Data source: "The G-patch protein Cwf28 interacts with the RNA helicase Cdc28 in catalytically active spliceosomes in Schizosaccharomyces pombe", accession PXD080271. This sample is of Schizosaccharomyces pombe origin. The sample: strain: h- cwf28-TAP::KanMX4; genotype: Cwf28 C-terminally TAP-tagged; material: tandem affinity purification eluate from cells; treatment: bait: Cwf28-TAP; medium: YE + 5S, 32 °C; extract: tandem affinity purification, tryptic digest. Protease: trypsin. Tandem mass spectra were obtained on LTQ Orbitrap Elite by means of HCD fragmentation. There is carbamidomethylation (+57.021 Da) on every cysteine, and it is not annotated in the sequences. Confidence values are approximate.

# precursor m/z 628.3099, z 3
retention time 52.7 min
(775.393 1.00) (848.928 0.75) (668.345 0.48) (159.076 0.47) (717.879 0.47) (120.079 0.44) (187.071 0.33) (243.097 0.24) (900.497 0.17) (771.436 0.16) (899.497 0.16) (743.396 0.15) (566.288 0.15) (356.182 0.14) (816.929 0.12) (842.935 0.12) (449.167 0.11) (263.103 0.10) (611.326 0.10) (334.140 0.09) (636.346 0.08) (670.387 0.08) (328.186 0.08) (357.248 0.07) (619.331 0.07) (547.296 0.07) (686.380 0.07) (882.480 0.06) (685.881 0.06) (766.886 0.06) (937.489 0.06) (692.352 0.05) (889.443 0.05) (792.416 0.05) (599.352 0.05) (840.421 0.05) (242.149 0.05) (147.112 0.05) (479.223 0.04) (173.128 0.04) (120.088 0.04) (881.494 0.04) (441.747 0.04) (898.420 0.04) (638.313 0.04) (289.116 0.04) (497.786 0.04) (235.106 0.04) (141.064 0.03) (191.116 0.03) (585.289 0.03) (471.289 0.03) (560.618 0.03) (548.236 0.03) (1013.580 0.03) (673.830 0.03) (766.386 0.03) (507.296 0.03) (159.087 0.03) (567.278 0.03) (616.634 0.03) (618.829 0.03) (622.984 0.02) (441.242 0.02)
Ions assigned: {"y14++": 775.393, "y15++": 848.928, "y12++": 668.345, "a2+": 159.076, "y13++": 717.879, "imm. F": 120.079, "b2+": 187.071, "y14-CH4SO++": 743.396, "y15+++": 566.288, "y15-CH4SO++": 816.929, "b4+": 449.167, "internal FD": 263.103, "y11++": 611.326, "b3+": 334.140, "y12-CH4SO++": 636.346, "y10++": 547.296, "y13-CH4SO++ isotope": 686.380, "y13-CH4SO++": 685.881, "y14-NH3++": 766.886, "y9+": 937.489, "y8+": 840.421, "y1+": 147.112, "y5+": 479.223, "internal FD-CO": 235.106, "b5+": 548.236, "y14-H2O++": 766.386}
Proposed peptides:
- DAFDVNQRPTFLGM[+15.9949]GAK (99%)
Mods: oxidation on M14; Chemical formula: C82H127N23O26S; Calculated monoisotopic mass: 1881.9043 Da; Precursor error: +1.9 ppm; Explained intensity: 70%; Cleavages seen: 10 of 16; Protein's organism: Schizosaccharomyces pombe; Neutral mass: 1881.908 Da; Order not shown by the fragments: D1-A2, T10-L12, G13-A16